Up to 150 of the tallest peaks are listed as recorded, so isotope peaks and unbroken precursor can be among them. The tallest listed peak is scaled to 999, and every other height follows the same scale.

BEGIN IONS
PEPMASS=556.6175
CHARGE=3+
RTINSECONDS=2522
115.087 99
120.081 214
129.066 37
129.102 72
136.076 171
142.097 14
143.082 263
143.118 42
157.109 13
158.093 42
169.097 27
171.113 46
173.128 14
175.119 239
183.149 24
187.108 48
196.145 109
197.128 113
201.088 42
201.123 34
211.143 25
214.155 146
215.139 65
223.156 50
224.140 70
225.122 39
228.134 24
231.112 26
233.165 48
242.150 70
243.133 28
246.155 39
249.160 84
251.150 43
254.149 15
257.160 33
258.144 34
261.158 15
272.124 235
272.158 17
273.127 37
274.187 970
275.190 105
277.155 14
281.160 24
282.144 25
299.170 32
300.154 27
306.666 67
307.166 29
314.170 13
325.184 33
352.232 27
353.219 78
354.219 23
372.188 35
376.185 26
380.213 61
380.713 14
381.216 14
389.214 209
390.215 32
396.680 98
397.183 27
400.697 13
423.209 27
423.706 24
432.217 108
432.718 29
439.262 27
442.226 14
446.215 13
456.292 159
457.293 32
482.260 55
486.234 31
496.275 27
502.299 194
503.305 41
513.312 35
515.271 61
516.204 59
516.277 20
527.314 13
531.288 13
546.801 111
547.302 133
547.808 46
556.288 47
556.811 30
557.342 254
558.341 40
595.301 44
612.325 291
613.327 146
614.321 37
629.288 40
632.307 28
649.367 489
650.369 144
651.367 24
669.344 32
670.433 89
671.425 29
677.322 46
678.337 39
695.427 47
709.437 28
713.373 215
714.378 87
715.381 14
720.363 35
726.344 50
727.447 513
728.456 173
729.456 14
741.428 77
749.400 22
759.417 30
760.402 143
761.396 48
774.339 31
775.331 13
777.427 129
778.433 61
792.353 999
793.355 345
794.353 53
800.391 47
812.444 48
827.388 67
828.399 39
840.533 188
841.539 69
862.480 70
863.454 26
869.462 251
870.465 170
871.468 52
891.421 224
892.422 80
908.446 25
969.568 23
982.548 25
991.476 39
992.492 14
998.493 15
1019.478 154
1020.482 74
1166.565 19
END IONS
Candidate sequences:
1. YIRDEDVQFIDVR (prob. 0.99)
Mods: none
Chemical formula: C74H114N20O24
Calculated mass: 1666.8315 Da
Error: -0.5 ppm
Share of listed intensity explained: 46%
Backbone bonds with an ion: 9 of 12
Marked peaks: 175.119: y1; 274.187: y2; 389.214: y3; 502.299: y4; 649.367: y5; 325.184: y5^2; 777.427: y6; 277.155: b2; 677.322: b5; 792.353: b6; 396.680: b6^2; 891.421: b7; 446.215: b7^2; 1019.478: b8; 157.109: y1-H2O; 158.093: y1-NH3; 257.160: y2-NH3; 372.188: y3-NH3; 759.417: y6-H2O; 760.402: y6-NH3; 380.213: y6-H2O^2; 774.339: b6-H2O; 775.331: b6-NH3; 249.160: a2; 228.134: int(VQ); 233.165: int(FI-CO); 261.158: int(FI); 376.185: int(FID); 516.204: int(RDED); 120.081: imm(F); 136.076: imm(Y); 275.190: y2 isotope; 380.713: y6-H2O^2 isotope; 381.216: y6-H2O^2 2nd isotope; 390.215: y3 isotope; 397.183: b6^2 isotope; 503.305: y4 isotope; 650.369: y5 isotope; 651.367: y5 2nd isotope; 778.433: y6 isotope; 793.355: b6 isotope; 794.353: b6 2nd isotope; 892.422: b7 isotope; 1020.482: b8 isotope
Looks chimeric with: AAELGLTPIAR, charge 2, m/z 556.33; its peaks: 143.082: b2; 246.155: y2; 272.124: b3; 442.226: b5; 456.292: y4; 557.342: y5; 727.447: y7; 840.533: y8; 969.568: y9

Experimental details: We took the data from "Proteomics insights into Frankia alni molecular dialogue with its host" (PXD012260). The analysed material came from Frankia alni ACN14a. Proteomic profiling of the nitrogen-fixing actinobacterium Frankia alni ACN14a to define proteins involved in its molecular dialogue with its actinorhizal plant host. The sample: strain: ACN14a. For digestion, trypsin was used. Acquired on Q Exactive.